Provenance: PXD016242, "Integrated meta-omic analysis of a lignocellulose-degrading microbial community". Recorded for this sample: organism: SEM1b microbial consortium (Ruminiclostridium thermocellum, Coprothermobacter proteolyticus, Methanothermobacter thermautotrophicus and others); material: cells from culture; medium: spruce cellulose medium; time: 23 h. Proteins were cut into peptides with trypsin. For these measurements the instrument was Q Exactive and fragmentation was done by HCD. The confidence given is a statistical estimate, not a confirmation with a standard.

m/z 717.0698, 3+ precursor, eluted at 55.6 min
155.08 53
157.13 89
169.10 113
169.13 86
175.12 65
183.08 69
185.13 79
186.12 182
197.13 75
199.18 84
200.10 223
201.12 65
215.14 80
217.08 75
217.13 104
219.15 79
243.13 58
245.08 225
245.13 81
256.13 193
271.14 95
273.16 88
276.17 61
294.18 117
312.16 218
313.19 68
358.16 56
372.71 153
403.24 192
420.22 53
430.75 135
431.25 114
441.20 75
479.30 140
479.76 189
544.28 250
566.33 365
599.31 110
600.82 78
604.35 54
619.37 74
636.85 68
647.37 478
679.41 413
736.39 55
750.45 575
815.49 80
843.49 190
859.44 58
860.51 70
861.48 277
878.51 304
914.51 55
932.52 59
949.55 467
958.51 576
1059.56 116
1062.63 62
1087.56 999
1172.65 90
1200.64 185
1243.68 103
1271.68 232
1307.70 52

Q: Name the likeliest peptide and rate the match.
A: VFRPFPVDELAQALSK[Carbamidomethyl]FK 0.90

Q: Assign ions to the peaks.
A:
int. LA-CO	157.13
int. PV-CO	169.13
int. LA	185.13
int. PV	197.13
int. AQ	200.10
int. LS	201.12
int. EL-CO	215.14
int. DE-CO	217.08
int. PF-CO	217.13
a2	219.15
int. EL	243.13
int. DE	245.08
int. PF	245.13
int. AQA	271.14
int. SK[Carbamidomethyl]	273.16
y2-H2O	276.17
y2	294.18
int. PVD	312.16
int. LAQ	313.19
int. DEL	358.16
b6 2+	372.71
b3	403.24
int. SK[Carbamidomethyl]F	420.22
y7-H2O 2+	430.75
y7-NH3 2+	431.25
int. PVDE	441.20
y3	479.30
b8 2+	479.76
b9 2+	544.28
y4	566.33
b10 2+	600.82
a5	619.37
b5	647.37
y5	679.41
y6	750.45
a7	815.49
b7	843.49
y7-H2O	860.51
y7-NH3	861.48
y7	878.51
y8-NH3	932.52
y8	949.55
b8	958.51
a9	1059.56
y9	1062.63
b9	1087.56
a10	1172.65
b10	1200.64
a11	1243.68
b11	1271.68

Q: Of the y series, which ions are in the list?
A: y2, y3, y4, y5, y6, y7, y8 and y9.

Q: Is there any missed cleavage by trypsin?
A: Zero missed sites.

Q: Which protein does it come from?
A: Pyruvate flavodoxin/ferredoxin oxidoreductase domain protein (Cthe_2392, A3DI15, Acetivibrio thermocellus), residues 297 to 314.

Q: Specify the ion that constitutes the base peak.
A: m/z 1087.56 corresponds to b9, i.e. the first 9 residues (VFRPFPVDE), charge 1+.